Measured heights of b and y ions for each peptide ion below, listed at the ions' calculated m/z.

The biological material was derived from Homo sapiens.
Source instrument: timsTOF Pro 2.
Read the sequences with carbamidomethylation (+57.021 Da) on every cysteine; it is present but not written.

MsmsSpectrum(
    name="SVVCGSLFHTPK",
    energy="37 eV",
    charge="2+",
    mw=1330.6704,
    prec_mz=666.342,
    peak_list=[(286.1761, 84, "b3"), (345.2133, 19, "y3"), (482.2722, 58, "y4"), (629.3406, 75, "y5"), (742.4246, 67, "y6"), (829.4567, 42, "y7"), (886.4781, 100, "y8"), (987.4717, 73, "b9"), (1046.5088, 71, "y9"), (1145.5771, 31, "y10")]
)

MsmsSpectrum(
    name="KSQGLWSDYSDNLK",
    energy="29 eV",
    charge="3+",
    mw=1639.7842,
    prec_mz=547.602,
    peak_list=[(216.1343, 100, "b2"), (489.2667, 73, "y4"), (514.2984, 77, "b5"), (576.2988, 59, "y5"), (700.3777, 65, "b6"), (739.3621, 36, "y6"), (787.4097, 72, "b7"), (854.3890, 60, "y7"), (902.4366, 51, "b8"), (941.4211, 6, "y8")]
)

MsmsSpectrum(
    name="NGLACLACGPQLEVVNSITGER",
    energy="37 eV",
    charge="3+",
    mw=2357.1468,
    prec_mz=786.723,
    peak_list=[(285.1557, 71, "b3"), (462.2307, 51, "y4"), (516.2235, 94, "b5"), (575.3148, 66, "y5"), (629.3076, 57, "b6"), (662.3468, 95, "y6"), (700.3447, 82, "b7"), (776.3897, 95, "y7"), (829.9120, 86, "y15^2+"), (860.3753, 53, "b8"), (875.4581, 100, "y8"), (917.3968, 86, "b9"), (974.5266, 57, "y9"), (1103.5691, 89, "y10"), (1142.5082, 55, "b11"), (1216.6532, 14, "y11")]
)

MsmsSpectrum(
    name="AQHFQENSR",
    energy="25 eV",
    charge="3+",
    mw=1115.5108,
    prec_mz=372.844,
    peak_list=[(262.1510, 65, "y2"), (306.6481, 29, "b5^2+"), (337.1619, 56, "b3"), (376.1939, 69, "y3"), (484.2303, 57, "b4"), (505.2365, 92, "y4"), (612.2889, 55, "b5"), (633.2951, 100, "y5"), (780.3635, 67, "y6")]
)

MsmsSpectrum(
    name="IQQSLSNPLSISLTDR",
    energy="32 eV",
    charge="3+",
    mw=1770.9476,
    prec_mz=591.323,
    peak_list=[(242.1499, 70, "b2"), (370.2085, 62, "b3"), (391.1936, 45, "y3"), (457.2405, 92, "b4"), (501.2849, 83, "y9^2+"), (558.3064, 44, "y10^2+"), (570.3246, 53, "b5"), (591.3097, 100, "y5"), (657.3566, 49, "b6"), (658.3644, 51, "y12^2+"), (704.3937, 40, "y6"), (771.3995, 55, "b7"), (791.4258, 100, "y7"), (868.4523, 44, "b8"), (904.5098, 24, "y8"), (1001.5626, 31, "y9")]
)

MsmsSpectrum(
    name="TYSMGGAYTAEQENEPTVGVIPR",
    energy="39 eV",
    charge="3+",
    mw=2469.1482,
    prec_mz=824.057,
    peak_list=[(272.1717, 46, "y2"), (352.1503, 89, "b3"), (385.2558, 50, "y3"), (419.7609, 61, "y8^2+"), (483.1908, 28, "b4"), (484.2822, 33, "y9^2+"), (484.3242, 20, "y4"), (540.2123, 28, "b5"), (541.3456, 100, "y5"), (597.2337, 40, "b6"), (640.4141, 30, "y6"), (668.2708, 37, "b7"), (734.3755, 15, "y13^2+"), (741.4617, 15, "y7"), (831.3342, 30, "b8"), (838.5145, 68, "y8"), (932.3818, 29, "b9"), (967.5571, 30, "y9"), (994.4896, 26, "y19^2+"), (1003.4189, 27, "b10"), (1081.6000, 33, "y10"), (1103.5259, 31, "y21^2+"), (1210.6426, 27, "y11"), (1260.5201, 11, "b12"), (1389.5627, 8, "b13")]
)

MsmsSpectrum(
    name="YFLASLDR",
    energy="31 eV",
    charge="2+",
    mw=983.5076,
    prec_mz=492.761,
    peak_list=[(290.1459, 15, "y2"), (311.1390, 30, "b2"), (403.2299, 50, "y3"), (424.2231, 27, "b3"), (490.2620, 46, "y4"), (561.2991, 45, "y5"), (674.3832, 100, "y6"), (821.4516, 17, "y7")]
)